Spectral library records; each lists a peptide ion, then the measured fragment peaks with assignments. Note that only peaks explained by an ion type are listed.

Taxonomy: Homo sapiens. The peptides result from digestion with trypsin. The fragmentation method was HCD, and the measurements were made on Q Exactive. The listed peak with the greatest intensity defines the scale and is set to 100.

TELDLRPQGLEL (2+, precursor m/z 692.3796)
203.10 / 61 = a2;
231.10 / 100 = b2;
243.13 / 64 = y2-H2O;
656.36 / 17 = y6;
728.40 / 37 = b6;
812.47 / 22 = y7;
908.53 / 20 = y8-NH3;
925.55 / 28 = y8;
953.51 / 16 = b8;
1022.56 / 24 = y9-H2O;
1040.58 / 32 = y9;
1123.61 / 50 = b10;
1153.66 / 52 = y10
Est. probability: 99%

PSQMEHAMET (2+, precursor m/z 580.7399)
120.07 / 15 = y1;
157.10 / 18 = a2;
185.09 / 40 = b2;
231.10 / 65 = y2-H2O;
249.11 / 17 = y2;
355.65 / 44 = b6++;
391.17 / 100 = b7++;
456.69 / 16 = b8++;
469.19 / 14 = int. MEHA;
521.21 / 87 = b9++;
571.74 / 22 = p-H2O++;
710.29 / 22 = b6;
781.33 / 51 = b7;
848.33 / 16 = y7;
912.37 / 40 = b8;
1063.42 / 43 = y9
Est. probability: 99%

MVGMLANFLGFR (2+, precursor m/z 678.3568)
104.05 / 17 = imm(M);
120.08 / 19 = imm(F);
175.12 / 10 = y1;
189.07 / 4 = int. GM;
203.12 / 87 = a2;
231.12 / 28 = b2;
288.14 / 46 = b3;
302.15 / 4 = int. GML;
379.21 / 17 = y3;
391.19 / 9 = a4;
419.18 / 3 = b4;
492.29 / 8 = y4;
639.36 / 10 = y5;
753.41 / 27 = y6;
824.44 / 57 = y7;
937.53 / 47 = y8;
1068.56 / 9 = y9;
1108.56 / 3 = y10-NH3;
1125.59 / 100 = y10;
1224.65 / 3 = y11
Est. probability: 99%